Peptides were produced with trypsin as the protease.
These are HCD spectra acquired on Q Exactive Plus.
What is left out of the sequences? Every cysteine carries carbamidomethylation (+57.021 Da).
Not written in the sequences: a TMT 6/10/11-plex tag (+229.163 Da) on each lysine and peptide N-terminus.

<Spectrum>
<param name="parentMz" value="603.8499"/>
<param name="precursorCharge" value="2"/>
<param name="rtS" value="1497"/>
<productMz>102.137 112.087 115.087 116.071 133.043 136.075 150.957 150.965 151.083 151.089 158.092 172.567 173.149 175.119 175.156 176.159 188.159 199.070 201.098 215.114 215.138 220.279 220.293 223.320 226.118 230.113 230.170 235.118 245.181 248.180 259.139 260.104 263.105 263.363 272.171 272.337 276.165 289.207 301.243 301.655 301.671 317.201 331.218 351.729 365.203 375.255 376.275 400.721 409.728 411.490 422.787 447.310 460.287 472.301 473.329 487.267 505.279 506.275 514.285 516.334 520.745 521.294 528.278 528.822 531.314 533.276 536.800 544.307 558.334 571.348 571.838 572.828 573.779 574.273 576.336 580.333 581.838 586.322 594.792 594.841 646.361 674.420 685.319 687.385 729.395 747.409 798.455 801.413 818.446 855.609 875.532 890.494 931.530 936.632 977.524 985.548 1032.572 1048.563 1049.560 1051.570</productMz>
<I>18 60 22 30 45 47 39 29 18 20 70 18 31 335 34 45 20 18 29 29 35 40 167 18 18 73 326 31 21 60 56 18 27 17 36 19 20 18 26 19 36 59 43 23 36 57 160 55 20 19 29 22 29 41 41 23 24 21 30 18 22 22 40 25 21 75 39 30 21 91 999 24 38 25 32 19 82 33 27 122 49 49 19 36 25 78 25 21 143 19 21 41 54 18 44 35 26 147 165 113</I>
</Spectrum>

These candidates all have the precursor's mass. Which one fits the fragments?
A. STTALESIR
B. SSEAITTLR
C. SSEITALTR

It is C, SSEITALTR.

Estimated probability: 0.99
Identified fragments: 175.119 y1 +R | 276.165 y2 +T | 460.287 y4 +AL | 674.420 y6 +IT | 890.494 y8 +SE | 317.201 b1 +S | 533.276 b3 +SE | 646.361 b4 +I | 747.409 b5 +T | 818.446 b6 +A | 931.530 b7 +L | 1032.572 b8 +T | 158.092 y1-NH3 | 259.139 y2-NH3 | 544.307 y5-NH3 | 729.395 b5-H2O | 289.207 a1 | 505.279 a3 | 594.841 precursor-H2O++ | 112.087 imm. R-NH3 | 230.170 tag ion